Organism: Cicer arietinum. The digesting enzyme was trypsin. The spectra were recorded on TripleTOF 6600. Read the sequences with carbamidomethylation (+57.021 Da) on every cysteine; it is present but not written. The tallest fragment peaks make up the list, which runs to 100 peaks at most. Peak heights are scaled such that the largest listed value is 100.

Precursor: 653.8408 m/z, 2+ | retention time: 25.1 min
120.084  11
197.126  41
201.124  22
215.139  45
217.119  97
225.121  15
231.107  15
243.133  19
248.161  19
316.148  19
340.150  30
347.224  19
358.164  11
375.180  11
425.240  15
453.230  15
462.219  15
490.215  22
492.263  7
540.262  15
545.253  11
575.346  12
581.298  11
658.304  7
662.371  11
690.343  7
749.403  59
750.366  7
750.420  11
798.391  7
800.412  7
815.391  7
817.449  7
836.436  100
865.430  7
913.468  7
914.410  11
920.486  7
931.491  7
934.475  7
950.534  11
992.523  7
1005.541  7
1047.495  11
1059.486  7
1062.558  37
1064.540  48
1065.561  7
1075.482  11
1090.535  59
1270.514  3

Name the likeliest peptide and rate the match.
1. ELDLSSSEVVTK (confident)

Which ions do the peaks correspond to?
m/z 201.124: int. LS
m/z 215.139: a2
m/z 225.121: b2-18
m/z 243.133: b2
m/z 248.161: y2
m/z 316.148: int. DLS
m/z 340.150: b3-18
m/z 347.224: y3
m/z 358.164: b3
m/z 453.230: b4-18
m/z 540.262: b5-18
m/z 575.346: y5
m/z 662.371: y6
m/z 749.403: y7
m/z 836.436: y8
m/z 931.491: y9-18
m/z 1064.540: y10

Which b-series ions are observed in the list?
b2 and b3.

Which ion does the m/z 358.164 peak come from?
The ion at m/z 358.164 is b3, corresponding to the first 3 residues (ELD), charge 1+.